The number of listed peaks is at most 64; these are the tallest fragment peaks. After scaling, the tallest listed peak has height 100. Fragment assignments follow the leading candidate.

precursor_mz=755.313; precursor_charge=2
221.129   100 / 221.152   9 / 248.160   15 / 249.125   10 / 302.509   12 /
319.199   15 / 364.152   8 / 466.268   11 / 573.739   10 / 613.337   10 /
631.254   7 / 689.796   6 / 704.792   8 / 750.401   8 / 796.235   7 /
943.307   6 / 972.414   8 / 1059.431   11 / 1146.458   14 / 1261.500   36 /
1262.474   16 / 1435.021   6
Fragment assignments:
ion	m/z
a2	221.129
y10	1261.500
b10	1262.474
y3	319.199
y2	248.160
y9	1146.458
y8	1059.431
y4	466.268
y9++	573.739
b2	249.125
y5	613.337
y6	750.401
y11++	704.792
b3	364.152
y7	972.414
y10++	631.254
Matches: {"TFDSSC[Cysteinyl]HFFATK": "90%"}
Monoisotopic mass: 1508.6064 Da
Matched intensity: 86%
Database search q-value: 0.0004
Source protein: SPARC (SPARC, P09486)
Position in protein: 118-129
Precursor neutral mass: 1508.611 Da
Order not shown by the fragments: T11-K12

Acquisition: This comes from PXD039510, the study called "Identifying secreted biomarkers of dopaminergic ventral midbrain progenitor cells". organism=Homo sapiens. The proteins had been digested by trypsin. How were the ions fragmented? By HCD.